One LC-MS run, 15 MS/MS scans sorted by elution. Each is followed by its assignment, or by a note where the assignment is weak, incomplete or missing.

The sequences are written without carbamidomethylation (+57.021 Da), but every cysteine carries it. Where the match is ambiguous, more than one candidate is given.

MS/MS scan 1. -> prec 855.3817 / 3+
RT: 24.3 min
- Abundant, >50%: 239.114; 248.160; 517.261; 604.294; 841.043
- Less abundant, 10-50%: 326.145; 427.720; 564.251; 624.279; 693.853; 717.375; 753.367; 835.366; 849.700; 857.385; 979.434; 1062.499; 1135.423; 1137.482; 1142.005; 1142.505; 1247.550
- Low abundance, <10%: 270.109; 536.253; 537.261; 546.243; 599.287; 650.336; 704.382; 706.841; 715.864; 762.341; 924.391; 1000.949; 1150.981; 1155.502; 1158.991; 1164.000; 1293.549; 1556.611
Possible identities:
  [+43.0058]-THSTHPDDEDSGPYKHISPGDTK - 45%
  THSTHPDDEDSGPYK[+43.0058]HISPGDTK - 40%
The doubt is over which residue is modified.
Protein match: DNA-directed RNA polymerase II subunit RPB1 (POLR2A, P24928)
Identified fragments, assuming the first: 239.11 internal-TH | 248.16 y2 | 270.11 internal-PGD | 326.15 internal-HST | 427.72 y8++ | 517.26 y5 | 604.29 y6 | 650.34 y12++ | 693.85 y13++ | 717.38 y7 | 849.70 prec-NH3+++ | 924.39 b16++ | 979.43 y18++ | 1142.01 y21++ | 1142.51 y21++ M+1 | 1158.99 b21++

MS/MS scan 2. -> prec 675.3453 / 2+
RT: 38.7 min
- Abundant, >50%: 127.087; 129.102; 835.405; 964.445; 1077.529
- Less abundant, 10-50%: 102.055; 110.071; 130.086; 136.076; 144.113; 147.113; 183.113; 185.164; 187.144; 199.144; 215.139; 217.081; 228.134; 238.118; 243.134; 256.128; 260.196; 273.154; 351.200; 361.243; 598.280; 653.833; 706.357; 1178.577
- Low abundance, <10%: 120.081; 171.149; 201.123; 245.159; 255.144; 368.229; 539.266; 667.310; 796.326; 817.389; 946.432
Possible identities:
  [+43.0058]-KTIEESEETLK - 99%
Mods: carbamylation on the N-terminus | Precursor mass error: +2.9 ppm | Protein match: Structural maintenance of chromosomes protein 2 (SMC2, O95347)
Identified fragments: 102.06 imm. E | 129.10 y1-H2O | 130.09 y1-NH3 | 144.11 a1 | 147.11 y1 | 187.14 internal-TI-CO | 215.14 internal-TI | 217.08 internal-ES | 243.13 internal-IE | 245.16 a2 | 255.14 b2-H2O | 256.13 b2-NH3 | 260.20 y2 | 273.15 b2 | 361.24 y3 | 368.23 b3-H2O | 539.27 y9++ | 706.36 y6 | 817.39 y7-H2O | 835.41 y7 | 946.43 y8-H2O | 964.45 y8 | 1077.53 y9 | 1178.58 y10

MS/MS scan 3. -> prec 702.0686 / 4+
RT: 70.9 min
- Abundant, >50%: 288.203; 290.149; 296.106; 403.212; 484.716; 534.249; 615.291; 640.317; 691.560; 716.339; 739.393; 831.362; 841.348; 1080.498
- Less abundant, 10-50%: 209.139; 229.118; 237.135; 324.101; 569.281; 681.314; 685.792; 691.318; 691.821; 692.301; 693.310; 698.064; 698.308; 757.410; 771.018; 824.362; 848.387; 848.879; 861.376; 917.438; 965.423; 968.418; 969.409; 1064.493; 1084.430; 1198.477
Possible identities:
  [+43.0058]-KYCPHHVGHYLGMDVHDTPDMPR - 90%
Mods: carbamylation on the N-terminus | Precursor mass error: +3.0 ppm | Protein match: Xaa-Pro aminopeptidase 3 (XPNPEP3, Q9NQH7)
Identified fragments: 403.21 y3 | 484.72 y8++ | 534.25 y9++ | 615.29 y5 | 685.79 y12++ | 716.34 y6 | 771.02 y20+++ | 824.36 y21+++ | 831.36 y7 | 861.38 b14-NH3++ | 965.42 b7 | 968.42 y8

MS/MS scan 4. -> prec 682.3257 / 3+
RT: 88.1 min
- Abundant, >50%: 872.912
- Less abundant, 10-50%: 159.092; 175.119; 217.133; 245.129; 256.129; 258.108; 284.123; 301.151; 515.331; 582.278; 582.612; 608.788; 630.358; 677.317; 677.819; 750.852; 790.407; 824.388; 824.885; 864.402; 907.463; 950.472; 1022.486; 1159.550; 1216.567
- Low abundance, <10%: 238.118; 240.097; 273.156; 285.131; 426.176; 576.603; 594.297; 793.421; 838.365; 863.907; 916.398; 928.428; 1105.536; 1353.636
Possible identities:
  [+43.0058]-KEPFFHGHDNYDQLVR - 99%
Mods: carbamylation on the N-terminus | Precursor mass error: +0.1 ppm | Protein match: Casein kinase II subunit alpha (CSNK2A1, P68400)
Identified fragments: 175.12 y1 | 217.13 internal-PF-CO | 245.13 internal-PF | 273.16 a2 | 284.12 b2-NH3 | 301.15 b2 | 515.33 y4 | 582.28 y14+++ | 582.61 y14+++ M+1 | 608.79 y10++ | 630.36 y5 | 677.32 y11++ | 677.82 y11++ M+1 | 750.85 y12++ | 793.42 y6 | 824.39 y13++ | 824.89 y13++ M+1 | 863.91 y14-H2O++ | 864.40 y14-NH3++ | 872.91 y14++ | 907.46 y7 | 928.43 y15-H2O++ | 1022.49 y8 | 1159.55 y9 | 1216.57 y10 | 1353.64 y11

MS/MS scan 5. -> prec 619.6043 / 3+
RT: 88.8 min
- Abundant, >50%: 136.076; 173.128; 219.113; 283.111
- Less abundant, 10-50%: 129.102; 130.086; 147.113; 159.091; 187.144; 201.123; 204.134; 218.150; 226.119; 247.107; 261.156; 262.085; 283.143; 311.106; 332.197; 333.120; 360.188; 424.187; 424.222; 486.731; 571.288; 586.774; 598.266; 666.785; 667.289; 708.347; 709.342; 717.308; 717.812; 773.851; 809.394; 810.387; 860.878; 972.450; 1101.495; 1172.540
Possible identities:
  M[+15.9949]YITCAEYTHFYGGK - 99%
Mods: oxidation on M1 | Precursor mass error: +0.1 ppm | Protein match: RING-type E3 ubiquitin-protein ligase PPIL2 (PPIL2, Q13356)
Identified fragments: 129.10 y1-H2O | 130.09 y1-NH3 | 136.08 imm. Y | 147.11 y1 | 204.13 y2 | 247.11 b2-CH4SO | 261.16 y3 | 262.09 internal-TC | 283.11 a2 | 311.11 b2 | 333.12 internal-TCA | 424.19 b3 | 424.22 y4 | 486.73 y8++ | 571.29 y5 | 586.77 y10++ | 666.79 y11++ | 667.29 y11++ M+1 | 708.35 y6 | 717.31 b11++ | 717.81 b11++ M+1 | 773.85 y13++ | 809.39 y7 | 972.45 y8 | 1101.50 y9 | 1172.54 y10

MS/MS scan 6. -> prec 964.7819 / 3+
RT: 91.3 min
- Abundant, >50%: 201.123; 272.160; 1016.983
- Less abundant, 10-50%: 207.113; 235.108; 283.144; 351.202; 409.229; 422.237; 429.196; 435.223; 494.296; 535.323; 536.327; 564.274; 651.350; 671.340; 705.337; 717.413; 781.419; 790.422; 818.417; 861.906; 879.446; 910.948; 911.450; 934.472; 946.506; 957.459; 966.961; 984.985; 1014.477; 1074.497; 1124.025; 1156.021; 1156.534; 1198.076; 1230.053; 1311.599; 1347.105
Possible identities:
  TVAYFYDPDVGNFHYGAGHPM[+15.9949]KPHR - 90%
Mods: oxidation on M21 | Precursor mass error: +0.0 ppm | Protein match: Histone deacetylase 3 (HDAC3, O15379)
Identified fragments: 201.12 b2 | 272.16 b3 | 409.23 y3 | 435.22 b4 | 564.27 b5-H2O | 717.41 y6-CH4SO | 781.42 y6 | 910.95 y16++ | 911.45 y16++ M+1 | 984.99 y18-CH4SO++ | 1016.98 y18++ | 1074.50 y19++ | 1124.03 y20-CH4SO++ | 1156.02 y20++

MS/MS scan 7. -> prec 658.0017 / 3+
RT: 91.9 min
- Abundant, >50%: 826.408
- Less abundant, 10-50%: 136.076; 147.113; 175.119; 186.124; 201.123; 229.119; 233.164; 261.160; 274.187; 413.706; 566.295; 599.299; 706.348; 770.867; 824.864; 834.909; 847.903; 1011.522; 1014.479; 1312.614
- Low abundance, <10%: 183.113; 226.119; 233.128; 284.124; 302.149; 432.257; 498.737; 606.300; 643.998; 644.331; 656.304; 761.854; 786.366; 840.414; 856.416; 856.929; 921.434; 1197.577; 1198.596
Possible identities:
  [+43.0058]-LFKEVDGEGKPYYEVR - 98%
Mods: carbamylation on the N-terminus | Precursor mass error: +4.8 ppm | Protein match: Dipeptidyl peptidase 3 (DPP3, Q9NY33)
Identified fragments: 136.08 imm. Y | 175.12 y1 | 186.12 internal-GK | 201.12 internal-EV-CO | 229.12 internal-EV | 274.19 y2 | 413.71 y6++ | 432.26 b3 | 566.30 y4 | 599.30 y10++ | 706.35 y12++ | 761.85 y13-H2O++ | 770.87 y13++ | 826.41 y6 | 834.91 y14++ | 1011.52 y8 | 1197.58 y10 | 1312.61 y11

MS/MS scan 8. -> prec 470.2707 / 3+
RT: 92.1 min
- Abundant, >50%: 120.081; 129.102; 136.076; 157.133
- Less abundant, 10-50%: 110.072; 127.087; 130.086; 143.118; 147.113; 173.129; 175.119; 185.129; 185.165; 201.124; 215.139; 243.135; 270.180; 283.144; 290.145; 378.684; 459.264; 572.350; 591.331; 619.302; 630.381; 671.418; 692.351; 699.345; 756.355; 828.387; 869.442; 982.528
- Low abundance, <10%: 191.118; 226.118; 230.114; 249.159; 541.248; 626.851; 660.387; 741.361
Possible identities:
  [+43.0058]-LAAKLIHTLDDR - 99%
Mods: carbamylation on the N-terminus | Precursor mass error: +4.9 ppm | Protein match: Serrate RNA effector molecule homolog (SRRT, Q9BXP5)
Identified fragments: 110.07 imm. H | 129.10 a1 | 175.12 y1 | 290.15 y2 | 378.68 y6++ | 591.33 y10++ | 619.30 y5 | 626.85 y11++ | 756.36 y6 | 869.44 y7 | 982.53 y8

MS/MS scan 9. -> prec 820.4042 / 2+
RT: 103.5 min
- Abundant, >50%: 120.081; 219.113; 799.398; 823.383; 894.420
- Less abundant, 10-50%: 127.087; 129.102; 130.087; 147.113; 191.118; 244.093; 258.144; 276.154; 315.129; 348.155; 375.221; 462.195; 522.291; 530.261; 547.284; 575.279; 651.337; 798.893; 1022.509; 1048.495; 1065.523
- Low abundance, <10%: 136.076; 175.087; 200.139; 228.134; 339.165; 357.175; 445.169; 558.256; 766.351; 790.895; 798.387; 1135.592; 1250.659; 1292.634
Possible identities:
  FAENLK[+43.0058]AGDEFVEK - 99%
Mods: carbamylation on K6 | Precursor mass error: +3.0 ppm | Protein match: Hydroxyacyl-coenzyme A dehydrogenase, mitochondrial (HADH, Q16836)
Identified fragments: 120.08 imm. F | 129.10 y1-H2O | 130.09 y1-NH3 | 147.11 y1 | 191.12 a2 | 200.14 internal-NL-CO | 219.11 b2 | 228.13 internal-NL | 244.09 internal-EN | 258.14 y2-H2O | 276.15 y2 | 315.13 internal-AEN | 339.17 internal-ENL-H2O | 348.16 b3 | 357.18 internal-ENL | 375.22 y3 | 445.17 b4-NH3 | 462.20 b4 | 522.29 y4 | 547.28 a5 | 558.26 b5-NH3 | 575.28 b5 | 651.34 y5 | 766.35 y6 | 799.40 b7-H2O | 823.38 y7 | 894.42 y8 | 1048.50 y9-NH3 | 1065.52 y9 | 1292.63 y11

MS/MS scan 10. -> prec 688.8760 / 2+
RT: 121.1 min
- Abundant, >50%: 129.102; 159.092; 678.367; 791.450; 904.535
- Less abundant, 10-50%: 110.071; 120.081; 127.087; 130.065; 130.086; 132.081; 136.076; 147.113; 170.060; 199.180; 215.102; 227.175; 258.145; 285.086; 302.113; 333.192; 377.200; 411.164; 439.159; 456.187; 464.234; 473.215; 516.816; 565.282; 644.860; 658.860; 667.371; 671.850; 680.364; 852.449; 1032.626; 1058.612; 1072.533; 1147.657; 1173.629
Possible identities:
  [+43.0058]-WDKLLLTSTEK - 98%
Mods: carbamylation on the N-terminus | Precursor mass error: +2.0 ppm | Protein match: tRNA methyltransferase 10 homolog C (TRMT10C, Q7L0Y3)
Identified fragments: 129.10 y1-H2O | 130.09 y1-NH3 | 147.11 y1 | 159.09 imm. W | 199.18 internal-LL-CO | 227.18 internal-LL | 258.15 y2-H2O | 377.20 y3 | 456.19 b3-NH3 | 464.23 y4 | 473.22 b3 | 516.82 y9++ | 565.28 y5 | 678.37 y6 | 680.36 prec-NH3++ | 791.45 y7 | 904.54 y8 | 1032.63 y9 | 1147.66 y10

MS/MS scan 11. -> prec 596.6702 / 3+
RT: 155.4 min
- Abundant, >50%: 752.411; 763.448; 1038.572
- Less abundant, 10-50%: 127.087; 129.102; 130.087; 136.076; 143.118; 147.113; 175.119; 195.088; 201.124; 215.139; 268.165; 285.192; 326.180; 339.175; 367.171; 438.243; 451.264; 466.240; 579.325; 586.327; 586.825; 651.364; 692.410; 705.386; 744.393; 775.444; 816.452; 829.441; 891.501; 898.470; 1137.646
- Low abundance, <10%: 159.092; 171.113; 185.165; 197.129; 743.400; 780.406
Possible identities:
  [+43.0058]-LKATGHVFQALQYLR - 99%
Mods: carbamylation on the N-terminus | Precursor mass error: +2.5 ppm | Protein match: TATA-binding protein-associated factor 172 (BTAF1, O14981)
Identified fragments: 129.10 a1 | 136.08 imm. Y | 175.12 y1 | 195.09 internal-GH | 268.17 b2-NH3 | 285.19 b2 | 326.18 b6++ | 367.17 internal-ATGH | 451.26 y3 | 579.33 y4 | 651.36 b6 | 692.41 y5 | 743.40 y13-H2O++ | 752.41 y13++ | 763.45 y6 | 816.45 y14++ | 891.50 y7 | 1038.57 y8 | 1137.65 y9

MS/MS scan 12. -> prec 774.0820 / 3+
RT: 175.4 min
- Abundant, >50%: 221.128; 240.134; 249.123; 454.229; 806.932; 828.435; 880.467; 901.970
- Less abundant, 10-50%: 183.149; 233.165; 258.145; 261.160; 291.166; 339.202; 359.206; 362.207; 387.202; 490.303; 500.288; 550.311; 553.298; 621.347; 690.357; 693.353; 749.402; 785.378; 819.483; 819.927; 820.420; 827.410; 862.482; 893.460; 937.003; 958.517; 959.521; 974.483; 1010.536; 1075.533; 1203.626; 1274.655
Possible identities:
  [+43.0058]-GVTFLFPIQAKTFHHVYSGK - 85%
  GVTFLFPIQAK[+43.0058]TFHHVYSGK - 15%
The doubt is over which residue is modified.
Mods: carbamylation on the N-terminus | Precursor mass error: +3.3 ppm | Protein match: Nucleolar RNA helicase 2 (DDX21, Q9NR30)
Identified fragments, assuming the first: 291.17 y3 | 339.20 internal-PIQ | 362.21 internal-TFL | 454.23 y4 | 553.30 y5 | 690.36 y6 | 693.35 y12-NH3++ | 749.40 y13-H2O++ | 806.93 y14++ | 827.41 y7 | 880.47 y15++ | 937.00 y16++ | 974.48 y8 | 1010.54 y17++ | 1075.53 y9 | 1203.63 y10 | 1274.66 y11

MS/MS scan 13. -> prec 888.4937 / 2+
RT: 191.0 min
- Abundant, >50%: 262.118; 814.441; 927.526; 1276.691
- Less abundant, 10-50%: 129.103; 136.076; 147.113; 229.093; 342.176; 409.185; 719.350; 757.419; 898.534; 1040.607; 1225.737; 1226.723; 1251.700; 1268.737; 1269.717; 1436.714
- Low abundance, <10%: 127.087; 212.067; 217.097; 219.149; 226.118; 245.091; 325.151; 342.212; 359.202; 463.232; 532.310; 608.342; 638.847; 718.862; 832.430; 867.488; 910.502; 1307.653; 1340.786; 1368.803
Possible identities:
  FNFVGK[+43.0058]ILGPQGNTIK - 99%
Mods: carbamylation on K6 | Precursor mass error: -0.1 ppm | Protein match: KH domain-containing, RNA-binding, signal transduction-associated protein 1 (KHDRBS1, Q07666)
Identified fragments: 129.10 y1-H2O | 147.11 y1 | 226.12 internal-PQ | 245.09 b2-NH3 | 262.12 b2 | 342.21 internal-GK[+43.0058]I | 409.19 b3 | 532.31 y5 | 719.35 b6-NH3 | 757.42 y7 | 814.44 y8 | 832.43 b7-NH3 | 910.50 y9-NH3 | 927.53 y9 | 1040.61 y10 | 1251.70 y12-NH3 | 1268.74 y12

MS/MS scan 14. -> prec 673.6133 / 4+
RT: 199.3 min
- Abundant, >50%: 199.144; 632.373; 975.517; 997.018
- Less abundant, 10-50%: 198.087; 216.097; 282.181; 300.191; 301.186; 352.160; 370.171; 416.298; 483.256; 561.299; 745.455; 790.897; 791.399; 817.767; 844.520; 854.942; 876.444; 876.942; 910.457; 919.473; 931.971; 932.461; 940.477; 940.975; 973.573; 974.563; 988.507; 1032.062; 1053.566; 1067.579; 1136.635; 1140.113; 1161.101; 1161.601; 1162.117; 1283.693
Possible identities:
  [+43.0058]-VVTAGSAILQKCHFYEVLSEIKR - 55%
  VVTAGSAILQK[+43.0058]CHFYEVLSEIKR - 45%
The doubt is over which residue is modified.
Protein match: Protein virilizer homolog (VIRMA, Q69YN4)
Identified fragments, assuming the first: 198.09 internal-AGS-H2O | 216.10 internal-AGS | 282.18 y7+++ | 300.19 internal-VLS | 416.30 y3 | 632.37 y5 | 745.46 y6 | 790.90 y12++ | 791.40 y12++ M+1 | 844.52 y7 | 854.94 y13++ | 910.46 y14-NH3++ | 973.57 y8 | 975.52 y15++ | 1032.06 y16++ | 1067.58 y17++ | 1136.64 y9 | 1283.69 y10

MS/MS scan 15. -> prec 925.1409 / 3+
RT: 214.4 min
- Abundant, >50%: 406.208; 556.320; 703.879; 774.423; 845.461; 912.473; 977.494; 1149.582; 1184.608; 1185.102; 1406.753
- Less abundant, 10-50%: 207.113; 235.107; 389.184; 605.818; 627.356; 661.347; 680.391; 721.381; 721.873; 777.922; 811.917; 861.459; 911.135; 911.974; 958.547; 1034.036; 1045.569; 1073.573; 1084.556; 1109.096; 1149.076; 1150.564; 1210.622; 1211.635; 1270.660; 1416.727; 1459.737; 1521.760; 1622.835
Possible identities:
  [+43.0058]-YAKAETLMTVTDPVHDIAFAPNLGR - 85%
  YAK[+43.0058]AETLMTVTDPVHDIAFAPNLGR - 15%
The doubt is over which residue is modified.
Mods: carbamylation on the N-terminus | Precursor mass error: +3.7 ppm | Protein match: Nucleoporin SEH1 (SEH1L, Q96EE3)
Identified fragments, assuming the first: 389.18 b3-NH3 | 406.21 b3 | 556.32 y5 | 605.82 y11++ | 627.36 y6 | 703.88 y13++ | 774.42 y7 | 811.92 y15++ | 845.46 y8 | 861.46 y16++ | 911.97 y17++ | 912.47 y17++ M+1 | 958.55 y9 | 977.49 y18++ | 1034.04 y19++ | 1073.57 y10 | 1084.56 y20++ | 1149.08 y21++ | 1149.58 y21++ M+1 | 1184.61 y22++ | 1185.10 y22++ M+1 | 1210.62 y11 | 1211.64 y11 M+1 | 1406.75 y13 | 1622.84 y15

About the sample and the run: Sample from Homo sapiens. Experimental condition: strain: LoVo. Proteins were digested with trypsin. The technique used to fragment the peptides was HCD.